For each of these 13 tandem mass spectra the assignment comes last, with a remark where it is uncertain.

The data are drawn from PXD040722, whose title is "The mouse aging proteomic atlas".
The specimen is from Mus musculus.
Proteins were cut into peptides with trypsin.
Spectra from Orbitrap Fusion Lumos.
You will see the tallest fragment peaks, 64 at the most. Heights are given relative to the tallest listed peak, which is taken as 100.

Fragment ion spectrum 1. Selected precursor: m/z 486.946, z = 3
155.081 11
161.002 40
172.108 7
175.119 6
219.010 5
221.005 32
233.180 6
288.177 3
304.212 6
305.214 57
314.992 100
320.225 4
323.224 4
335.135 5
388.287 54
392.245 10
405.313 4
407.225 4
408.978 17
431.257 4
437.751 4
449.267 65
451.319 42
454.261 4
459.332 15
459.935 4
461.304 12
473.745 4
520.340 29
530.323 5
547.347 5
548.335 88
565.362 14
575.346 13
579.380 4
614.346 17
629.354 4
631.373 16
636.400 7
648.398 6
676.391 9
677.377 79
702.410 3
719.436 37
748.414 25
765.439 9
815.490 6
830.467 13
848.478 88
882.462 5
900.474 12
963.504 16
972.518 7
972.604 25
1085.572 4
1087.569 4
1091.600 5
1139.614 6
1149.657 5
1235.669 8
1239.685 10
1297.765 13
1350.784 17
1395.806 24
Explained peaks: no assignments
Best hit: not identified

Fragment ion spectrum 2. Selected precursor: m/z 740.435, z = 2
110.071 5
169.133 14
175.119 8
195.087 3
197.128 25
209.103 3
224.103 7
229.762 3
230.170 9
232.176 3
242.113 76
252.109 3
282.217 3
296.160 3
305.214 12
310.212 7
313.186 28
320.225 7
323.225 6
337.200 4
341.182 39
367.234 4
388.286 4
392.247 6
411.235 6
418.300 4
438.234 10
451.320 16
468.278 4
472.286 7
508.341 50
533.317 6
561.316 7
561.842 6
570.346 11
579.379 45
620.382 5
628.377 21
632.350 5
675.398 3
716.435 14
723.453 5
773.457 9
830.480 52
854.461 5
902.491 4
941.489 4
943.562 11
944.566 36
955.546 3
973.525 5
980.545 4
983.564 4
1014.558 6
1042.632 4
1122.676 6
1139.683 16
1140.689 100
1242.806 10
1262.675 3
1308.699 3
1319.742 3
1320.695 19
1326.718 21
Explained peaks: no assignments
Best hit: no confident match

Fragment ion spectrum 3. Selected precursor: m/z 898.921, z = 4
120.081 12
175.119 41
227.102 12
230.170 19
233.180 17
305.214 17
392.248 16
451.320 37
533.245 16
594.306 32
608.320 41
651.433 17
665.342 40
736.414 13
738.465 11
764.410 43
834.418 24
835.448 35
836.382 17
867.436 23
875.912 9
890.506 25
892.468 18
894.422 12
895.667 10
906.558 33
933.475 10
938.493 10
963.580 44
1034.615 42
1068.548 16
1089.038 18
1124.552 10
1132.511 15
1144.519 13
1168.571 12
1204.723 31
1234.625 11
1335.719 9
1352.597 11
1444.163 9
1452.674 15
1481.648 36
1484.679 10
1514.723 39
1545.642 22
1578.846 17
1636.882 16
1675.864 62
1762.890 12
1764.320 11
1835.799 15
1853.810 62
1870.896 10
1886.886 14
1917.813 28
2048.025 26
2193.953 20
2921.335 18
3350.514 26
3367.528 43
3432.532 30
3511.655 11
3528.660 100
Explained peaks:
175.12 y1 +R
1545.64 y14
1917.81 y18
392.25 b1 +(tmtpro)-S
608.32 b3 +SE
834.42 b5 +PE
933.48 b6 +V
1335.72 b9 +FVR
1675.86 b12 +PQD
1762.89 b13 +S
938.49 b14++ +I
2048.03 b16 +GD
1089.04 b17++ +E
1124.55 b18++ +A
836.38 y8-NH3
1352.60 y13-CH4SO
1481.65 y14-CH4SO
1853.81 y18-CH4SO
2193.95 y21-CH4SO
2921.34 y27-CH4SO
1484.68 y27-NH3++
894.42 precursor-H2O++++
120.08 immonium F
305.21 whole tag
Best hit: (tmtpro)-SSEPEVFVRPQDSIGDEASEEM(ox)SSSSSSRR
ID confidence: 0.90
Species: Mus musculus

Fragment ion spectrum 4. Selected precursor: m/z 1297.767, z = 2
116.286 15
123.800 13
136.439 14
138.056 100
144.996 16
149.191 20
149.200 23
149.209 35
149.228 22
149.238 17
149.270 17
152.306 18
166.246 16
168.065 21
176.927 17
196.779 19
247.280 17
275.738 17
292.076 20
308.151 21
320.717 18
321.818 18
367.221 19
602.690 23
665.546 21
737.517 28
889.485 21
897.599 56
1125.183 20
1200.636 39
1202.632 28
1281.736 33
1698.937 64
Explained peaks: no assignments
Best hit: unassigned

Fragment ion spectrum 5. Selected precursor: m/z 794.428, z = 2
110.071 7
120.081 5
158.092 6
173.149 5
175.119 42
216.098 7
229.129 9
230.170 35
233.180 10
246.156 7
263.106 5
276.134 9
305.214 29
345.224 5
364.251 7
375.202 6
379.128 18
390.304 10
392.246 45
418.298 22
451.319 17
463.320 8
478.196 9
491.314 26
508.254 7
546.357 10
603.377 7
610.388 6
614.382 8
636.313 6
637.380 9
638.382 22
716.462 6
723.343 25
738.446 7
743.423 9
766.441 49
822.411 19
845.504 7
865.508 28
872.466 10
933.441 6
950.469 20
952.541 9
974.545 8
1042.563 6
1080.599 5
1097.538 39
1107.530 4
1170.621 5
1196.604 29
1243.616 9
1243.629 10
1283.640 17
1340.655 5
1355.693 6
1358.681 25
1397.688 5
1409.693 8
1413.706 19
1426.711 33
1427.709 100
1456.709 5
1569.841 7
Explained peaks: no assignments
Best hit: unidentified

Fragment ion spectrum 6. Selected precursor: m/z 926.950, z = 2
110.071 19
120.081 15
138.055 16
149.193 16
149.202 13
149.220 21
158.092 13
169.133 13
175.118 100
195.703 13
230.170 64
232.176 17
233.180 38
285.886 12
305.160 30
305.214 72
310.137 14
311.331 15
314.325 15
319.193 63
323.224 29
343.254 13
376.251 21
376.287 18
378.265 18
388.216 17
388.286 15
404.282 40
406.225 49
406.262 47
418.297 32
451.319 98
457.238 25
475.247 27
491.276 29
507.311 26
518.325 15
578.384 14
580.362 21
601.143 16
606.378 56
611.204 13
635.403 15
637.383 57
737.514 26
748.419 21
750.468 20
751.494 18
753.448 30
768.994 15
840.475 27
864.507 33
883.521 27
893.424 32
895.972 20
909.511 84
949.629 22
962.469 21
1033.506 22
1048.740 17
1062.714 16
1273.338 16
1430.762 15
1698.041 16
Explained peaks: no assignments
Best hit: no confident match

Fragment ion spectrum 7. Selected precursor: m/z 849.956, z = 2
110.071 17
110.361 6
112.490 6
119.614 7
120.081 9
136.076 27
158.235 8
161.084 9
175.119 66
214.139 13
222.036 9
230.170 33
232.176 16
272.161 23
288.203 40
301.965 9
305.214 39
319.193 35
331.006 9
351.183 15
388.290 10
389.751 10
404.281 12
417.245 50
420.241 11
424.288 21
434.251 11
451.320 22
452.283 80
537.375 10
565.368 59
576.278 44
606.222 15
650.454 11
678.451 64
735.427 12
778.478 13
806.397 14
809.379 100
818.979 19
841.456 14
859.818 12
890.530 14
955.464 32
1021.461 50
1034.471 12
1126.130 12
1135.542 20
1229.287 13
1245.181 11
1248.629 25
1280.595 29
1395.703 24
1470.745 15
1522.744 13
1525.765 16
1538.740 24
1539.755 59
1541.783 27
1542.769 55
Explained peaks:
175.12 y1 +R
288.20 y2 +I
417.25 y3 +E
809.38 y6 +YND
1021.46 y8 +PD
452.28 b1 +(tmtpro)-F
565.37 b2 +L
678.45 b3 +I
890.53 b5 +PD
424.29 a1
537.38 a2
650.45 a3
120.08 immonium F
136.08 immonium Y
305.21 whole tag
Best hit: (tmtpro)-FLIPDYNDEIR
ID confidence: 0.90
Species: Mus musculus

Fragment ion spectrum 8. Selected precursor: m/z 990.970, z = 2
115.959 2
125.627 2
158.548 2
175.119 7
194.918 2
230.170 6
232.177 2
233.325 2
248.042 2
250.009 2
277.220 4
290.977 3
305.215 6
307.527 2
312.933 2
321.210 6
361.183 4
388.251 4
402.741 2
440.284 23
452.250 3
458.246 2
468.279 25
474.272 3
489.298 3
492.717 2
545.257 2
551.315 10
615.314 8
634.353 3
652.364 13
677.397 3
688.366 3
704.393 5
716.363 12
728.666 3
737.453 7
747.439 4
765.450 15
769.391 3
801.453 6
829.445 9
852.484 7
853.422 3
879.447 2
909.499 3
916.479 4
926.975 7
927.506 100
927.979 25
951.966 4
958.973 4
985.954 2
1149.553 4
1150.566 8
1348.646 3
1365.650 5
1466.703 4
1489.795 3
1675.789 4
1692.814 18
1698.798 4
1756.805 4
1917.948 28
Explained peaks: no assignments
Best hit: none found

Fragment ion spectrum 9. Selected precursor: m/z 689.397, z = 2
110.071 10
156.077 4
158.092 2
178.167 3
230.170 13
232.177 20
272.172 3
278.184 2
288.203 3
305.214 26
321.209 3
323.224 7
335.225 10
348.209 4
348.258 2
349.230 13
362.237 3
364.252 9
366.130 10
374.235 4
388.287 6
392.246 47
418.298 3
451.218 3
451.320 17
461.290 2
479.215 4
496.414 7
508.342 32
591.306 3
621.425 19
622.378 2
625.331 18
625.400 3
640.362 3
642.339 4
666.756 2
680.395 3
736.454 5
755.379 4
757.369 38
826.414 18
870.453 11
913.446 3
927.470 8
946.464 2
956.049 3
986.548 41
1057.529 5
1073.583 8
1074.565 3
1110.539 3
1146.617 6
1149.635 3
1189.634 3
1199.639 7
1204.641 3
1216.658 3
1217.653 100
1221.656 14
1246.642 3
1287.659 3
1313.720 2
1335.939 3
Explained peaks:
451.32 y1 +K(tmtpro)
508.34 y2 +G
621.43 y3 +I
736.45 y4 +D
642.34 b3 +(tmtpro)-YSS
757.37 b4 +D
870.45 b5 +I
927.47 b6 +G
680.40 precursor-H2O++
305.21 whole tag
Best hit: (tmtpro)-YSSDIGK(tmtpro)
ID confidence: 0.25
Runners-up: (tmtpro)-SYSDLGK(tmtpro) (confidence 0.15); (tmtpro)-YSSDLGK(tmtpro) (confidence 0.05)

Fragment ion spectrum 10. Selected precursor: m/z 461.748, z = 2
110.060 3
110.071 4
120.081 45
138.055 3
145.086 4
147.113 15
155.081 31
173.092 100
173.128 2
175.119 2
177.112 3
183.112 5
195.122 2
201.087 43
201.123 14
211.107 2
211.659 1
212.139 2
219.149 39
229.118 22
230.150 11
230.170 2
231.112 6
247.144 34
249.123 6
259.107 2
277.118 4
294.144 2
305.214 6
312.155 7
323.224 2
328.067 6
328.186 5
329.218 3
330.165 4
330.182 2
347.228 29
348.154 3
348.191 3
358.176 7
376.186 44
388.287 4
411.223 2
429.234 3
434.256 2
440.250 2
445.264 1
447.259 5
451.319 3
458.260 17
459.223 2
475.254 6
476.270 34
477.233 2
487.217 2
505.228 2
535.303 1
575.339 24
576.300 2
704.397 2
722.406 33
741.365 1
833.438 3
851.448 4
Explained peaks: no assignments
Best hit: not identified

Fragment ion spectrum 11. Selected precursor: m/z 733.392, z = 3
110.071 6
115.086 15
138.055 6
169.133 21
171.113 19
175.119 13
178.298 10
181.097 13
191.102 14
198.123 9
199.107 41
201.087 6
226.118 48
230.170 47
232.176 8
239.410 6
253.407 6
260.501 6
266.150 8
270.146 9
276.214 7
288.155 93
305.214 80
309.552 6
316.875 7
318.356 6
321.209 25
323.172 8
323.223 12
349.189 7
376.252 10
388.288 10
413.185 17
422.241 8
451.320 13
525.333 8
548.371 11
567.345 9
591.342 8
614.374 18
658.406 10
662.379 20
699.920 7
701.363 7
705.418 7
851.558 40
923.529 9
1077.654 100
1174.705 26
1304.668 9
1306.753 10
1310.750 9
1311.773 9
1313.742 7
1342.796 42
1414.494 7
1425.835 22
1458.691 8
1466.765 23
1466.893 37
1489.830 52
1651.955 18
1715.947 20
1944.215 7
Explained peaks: no assignments
Best hit: unassigned

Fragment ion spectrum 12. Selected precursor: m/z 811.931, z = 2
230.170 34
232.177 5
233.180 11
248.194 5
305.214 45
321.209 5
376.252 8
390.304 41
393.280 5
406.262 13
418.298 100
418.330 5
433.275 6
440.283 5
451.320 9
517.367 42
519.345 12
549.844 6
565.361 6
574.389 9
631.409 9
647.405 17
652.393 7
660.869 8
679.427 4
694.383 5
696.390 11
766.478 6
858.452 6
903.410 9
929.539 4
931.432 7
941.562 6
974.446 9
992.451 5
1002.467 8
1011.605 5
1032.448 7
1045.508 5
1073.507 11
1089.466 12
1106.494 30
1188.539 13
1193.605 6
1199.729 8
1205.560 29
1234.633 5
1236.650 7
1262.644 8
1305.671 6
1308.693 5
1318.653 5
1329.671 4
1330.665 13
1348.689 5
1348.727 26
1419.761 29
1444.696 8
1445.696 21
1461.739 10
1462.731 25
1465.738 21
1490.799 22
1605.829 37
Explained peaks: no assignments
Best hit: unknown

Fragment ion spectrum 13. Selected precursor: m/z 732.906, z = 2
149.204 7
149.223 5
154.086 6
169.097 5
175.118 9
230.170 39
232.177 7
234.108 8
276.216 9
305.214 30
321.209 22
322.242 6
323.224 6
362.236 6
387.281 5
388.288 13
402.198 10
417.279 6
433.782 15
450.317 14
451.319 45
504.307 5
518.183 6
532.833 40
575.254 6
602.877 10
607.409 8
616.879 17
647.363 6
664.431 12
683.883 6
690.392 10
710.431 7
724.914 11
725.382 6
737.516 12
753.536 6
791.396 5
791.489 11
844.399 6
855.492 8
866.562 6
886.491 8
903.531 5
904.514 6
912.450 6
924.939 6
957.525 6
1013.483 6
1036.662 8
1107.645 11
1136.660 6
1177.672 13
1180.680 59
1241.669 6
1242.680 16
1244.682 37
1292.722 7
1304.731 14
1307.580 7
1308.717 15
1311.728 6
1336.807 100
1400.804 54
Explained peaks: no assignments
Best hit: none found